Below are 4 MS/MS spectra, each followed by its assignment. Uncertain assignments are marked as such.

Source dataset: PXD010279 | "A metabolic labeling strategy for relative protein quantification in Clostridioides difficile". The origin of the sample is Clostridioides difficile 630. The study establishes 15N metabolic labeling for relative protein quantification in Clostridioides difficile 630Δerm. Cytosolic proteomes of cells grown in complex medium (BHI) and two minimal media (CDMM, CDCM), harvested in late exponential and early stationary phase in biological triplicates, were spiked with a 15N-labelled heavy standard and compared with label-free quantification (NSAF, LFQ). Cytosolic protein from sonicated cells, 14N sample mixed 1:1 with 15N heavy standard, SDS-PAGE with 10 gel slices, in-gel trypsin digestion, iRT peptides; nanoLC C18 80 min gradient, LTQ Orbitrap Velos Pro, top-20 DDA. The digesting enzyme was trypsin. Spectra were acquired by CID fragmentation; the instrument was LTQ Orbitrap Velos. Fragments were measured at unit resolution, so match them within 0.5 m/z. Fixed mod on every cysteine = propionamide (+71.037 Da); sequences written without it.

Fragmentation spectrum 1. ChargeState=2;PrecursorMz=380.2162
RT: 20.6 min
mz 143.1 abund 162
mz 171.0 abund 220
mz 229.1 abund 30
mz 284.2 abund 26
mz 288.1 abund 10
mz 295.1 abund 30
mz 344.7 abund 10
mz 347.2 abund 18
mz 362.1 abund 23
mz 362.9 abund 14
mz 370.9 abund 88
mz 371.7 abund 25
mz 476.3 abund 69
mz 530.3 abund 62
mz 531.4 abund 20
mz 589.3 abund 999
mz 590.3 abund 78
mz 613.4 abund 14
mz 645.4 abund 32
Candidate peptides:
1. AVLEAEK, probability 50%
2. AVIEAEK, probability 50%
Fragment assignments, taking the likeliest candidate:
347.2: y3
476.3: y4
589.3: y5
295.1: y5²⁺
171.0: b2
284.2: b3
613.4: b6
143.1: a2
370.9: parent-H2O²⁺
590.3: y5 M+1

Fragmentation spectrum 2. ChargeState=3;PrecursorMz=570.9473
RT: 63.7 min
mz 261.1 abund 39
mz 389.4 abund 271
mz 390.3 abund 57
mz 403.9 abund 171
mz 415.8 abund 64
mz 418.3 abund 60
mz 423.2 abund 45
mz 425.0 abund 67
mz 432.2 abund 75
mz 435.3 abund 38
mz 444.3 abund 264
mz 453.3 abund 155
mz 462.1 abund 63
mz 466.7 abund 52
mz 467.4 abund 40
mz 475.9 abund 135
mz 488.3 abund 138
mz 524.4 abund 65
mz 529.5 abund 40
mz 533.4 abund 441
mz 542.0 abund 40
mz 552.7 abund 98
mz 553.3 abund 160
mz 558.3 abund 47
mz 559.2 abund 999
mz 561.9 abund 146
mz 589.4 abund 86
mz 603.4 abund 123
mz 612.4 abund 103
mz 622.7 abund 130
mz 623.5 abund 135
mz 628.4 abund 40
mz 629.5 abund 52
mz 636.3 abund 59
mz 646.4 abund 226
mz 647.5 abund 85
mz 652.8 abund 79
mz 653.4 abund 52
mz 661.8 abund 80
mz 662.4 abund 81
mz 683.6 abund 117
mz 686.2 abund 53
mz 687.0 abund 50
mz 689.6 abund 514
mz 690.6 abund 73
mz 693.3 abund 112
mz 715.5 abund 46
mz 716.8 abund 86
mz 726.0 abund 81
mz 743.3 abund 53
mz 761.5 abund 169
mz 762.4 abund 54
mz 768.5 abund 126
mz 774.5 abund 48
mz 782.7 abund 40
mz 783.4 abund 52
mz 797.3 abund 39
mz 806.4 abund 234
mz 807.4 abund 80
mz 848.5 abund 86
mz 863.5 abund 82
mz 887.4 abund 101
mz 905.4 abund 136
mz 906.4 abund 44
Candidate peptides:
1. CKFWGLGSDGTVGANK, probability 99%
Monoisotopic mass: 1709.8195 Da; Bond coverage: 10 of 15; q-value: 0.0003
Fragment assignments:
261.1: y2
389.4: y4
488.3: y5
589.4: y6
646.4: y7
761.5: y8
848.5: y9
425.0: y9²⁺
905.4: y10
453.3: y10²⁺
636.3: b4
693.3: b5
806.4: b6
403.9: b6²⁺
863.5: b7
475.9: b8²⁺
533.4: b9²⁺
561.9: b10²⁺
612.4: b11²⁺
661.8: b12²⁺
726.0: b14²⁺
628.4: y7-H2O
887.4: y10-H2O
603.4: b11-H2O²⁺
390.3: y4 M+1
647.5: y7 M+1
762.4: y8 M+1
807.4: b6 M+1
906.4: y10 M+1

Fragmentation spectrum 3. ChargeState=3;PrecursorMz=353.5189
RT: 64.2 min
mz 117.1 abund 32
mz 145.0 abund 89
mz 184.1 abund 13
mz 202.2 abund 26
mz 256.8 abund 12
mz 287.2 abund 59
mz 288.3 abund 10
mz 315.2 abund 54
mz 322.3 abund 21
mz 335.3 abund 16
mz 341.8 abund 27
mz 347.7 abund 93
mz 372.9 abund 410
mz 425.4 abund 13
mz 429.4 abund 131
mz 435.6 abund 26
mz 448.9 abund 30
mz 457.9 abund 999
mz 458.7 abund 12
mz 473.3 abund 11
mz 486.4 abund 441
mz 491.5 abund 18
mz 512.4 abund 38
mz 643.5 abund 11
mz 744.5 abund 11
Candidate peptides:
1. SGGITMSHLR, probability 99%
Monoisotopic mass: 1057.5339 Da; Bond coverage: 6 of 9; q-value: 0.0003
Fragment assignments:
512.4: y4
643.5: y5
322.3: y5²⁺
744.5: y6
372.9: y6²⁺
429.4: y7²⁺
457.9: y8²⁺
486.4: y9²⁺
202.2: b3
315.2: b4
448.9: y8-H2O²⁺
117.1: a2
287.2: a4
145.0: b2 or y2²⁺
347.7: parent-H2O³⁺

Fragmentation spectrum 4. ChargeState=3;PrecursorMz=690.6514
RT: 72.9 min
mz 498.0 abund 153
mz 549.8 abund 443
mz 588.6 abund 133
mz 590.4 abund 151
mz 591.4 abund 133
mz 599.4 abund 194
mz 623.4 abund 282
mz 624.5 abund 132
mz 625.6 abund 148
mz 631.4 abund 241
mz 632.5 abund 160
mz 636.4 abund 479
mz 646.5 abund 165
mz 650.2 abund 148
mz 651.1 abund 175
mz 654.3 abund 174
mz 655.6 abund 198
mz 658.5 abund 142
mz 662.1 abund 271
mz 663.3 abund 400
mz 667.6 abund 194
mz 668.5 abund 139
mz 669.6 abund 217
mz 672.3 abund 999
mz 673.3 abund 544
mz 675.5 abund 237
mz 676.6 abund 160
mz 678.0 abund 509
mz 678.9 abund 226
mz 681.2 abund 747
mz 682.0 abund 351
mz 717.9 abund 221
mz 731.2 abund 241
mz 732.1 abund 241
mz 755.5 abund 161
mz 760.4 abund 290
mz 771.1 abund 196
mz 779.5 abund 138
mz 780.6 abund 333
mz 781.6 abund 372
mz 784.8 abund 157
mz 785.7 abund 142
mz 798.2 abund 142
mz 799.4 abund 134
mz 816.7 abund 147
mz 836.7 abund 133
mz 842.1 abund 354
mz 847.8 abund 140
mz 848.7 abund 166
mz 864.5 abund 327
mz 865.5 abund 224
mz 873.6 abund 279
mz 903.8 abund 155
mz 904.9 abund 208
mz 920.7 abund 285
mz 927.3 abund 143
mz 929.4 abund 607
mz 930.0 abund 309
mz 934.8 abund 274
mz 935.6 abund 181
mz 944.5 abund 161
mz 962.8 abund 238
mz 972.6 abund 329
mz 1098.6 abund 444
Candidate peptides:
1. IVDAMTELVSM[Oxidation]DICEDAK, probability 99%
Monoisotopic mass: 2068.9367 Da; Bond coverage: 11 of 17; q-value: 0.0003
Fragment assignments:
636.4: y5
864.5: y7
1098.6: y9
549.8: y9²⁺
599.4: y10²⁺
771.1: y13²⁺
836.7: y14²⁺
929.4: y16²⁺
631.4: b6
760.4: b7
873.6: b8
972.6: b9
717.9: b13²⁺
927.3: b16²⁺
962.8: b17²⁺
865.5: y7 M+1